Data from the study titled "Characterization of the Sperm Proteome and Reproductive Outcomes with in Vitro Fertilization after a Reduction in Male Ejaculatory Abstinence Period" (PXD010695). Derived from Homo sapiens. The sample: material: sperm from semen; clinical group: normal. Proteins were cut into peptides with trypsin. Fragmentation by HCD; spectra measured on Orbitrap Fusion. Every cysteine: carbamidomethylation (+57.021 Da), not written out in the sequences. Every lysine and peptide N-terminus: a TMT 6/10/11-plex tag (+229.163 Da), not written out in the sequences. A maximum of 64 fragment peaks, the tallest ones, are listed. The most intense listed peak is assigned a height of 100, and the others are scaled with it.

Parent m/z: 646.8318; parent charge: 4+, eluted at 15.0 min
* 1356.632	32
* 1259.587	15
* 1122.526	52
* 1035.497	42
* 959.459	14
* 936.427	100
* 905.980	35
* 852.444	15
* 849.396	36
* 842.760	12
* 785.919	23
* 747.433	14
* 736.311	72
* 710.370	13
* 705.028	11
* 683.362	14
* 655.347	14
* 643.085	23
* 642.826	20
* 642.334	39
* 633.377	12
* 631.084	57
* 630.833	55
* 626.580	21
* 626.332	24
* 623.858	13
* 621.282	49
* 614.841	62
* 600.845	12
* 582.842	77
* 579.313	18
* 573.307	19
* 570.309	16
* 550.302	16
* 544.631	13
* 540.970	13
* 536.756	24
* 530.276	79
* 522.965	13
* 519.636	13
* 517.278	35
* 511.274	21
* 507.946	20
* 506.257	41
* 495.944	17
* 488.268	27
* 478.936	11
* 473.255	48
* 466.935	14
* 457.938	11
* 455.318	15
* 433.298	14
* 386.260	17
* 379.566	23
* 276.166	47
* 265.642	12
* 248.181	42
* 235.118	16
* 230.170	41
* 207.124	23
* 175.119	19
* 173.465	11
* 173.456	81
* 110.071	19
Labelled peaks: [(110.071, "H immonium"), (175.119, "y1"), (207.124, "PH-CO internal"), (230.170, "tag ion"), (235.118, "PH internal"), (276.166, "y2"), (455.318, "PK internal"), (473.255, "b2"), (488.268, "b9³⁺"), (506.257, "y4"), (517.278, "b10³⁺"), (530.276, "b3"), (550.302, "b11³⁺"), (579.313, "b12³⁺"), (614.841, "b7²⁺"), (621.282, "y5"), (630.833, "prec-CH4SO⁴⁺"), (631.084, "prec-CH4SO⁴⁺ 13C"), (642.334, "prec-H2O⁴⁺"), (655.347, "b14³⁺"), (710.370, "b5-CH4SO"), (736.311, "y6"), (849.396, "y7"), (905.980, "y14²⁺"), (936.427, "y8"), (1035.497, "y9"), (1122.526, "y10"), (1259.587, "y11"), (1356.632, "y12")]
Putative IDs:
- QDGPM[Oxidation]PKPHSVSLN[Deamidated]DTETR	0.95
Elemental formula: C103[13C]8H180N28[15N]2O38S
Calculated monoisotopic mass: 2583.3005 Da
Error: -0.9 ppm
Matched intensity: 61%
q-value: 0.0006
Observed mass: 2583.298 Da
Order taken from the database: Q1-D2, P4-M5, P6-K7, T16-E17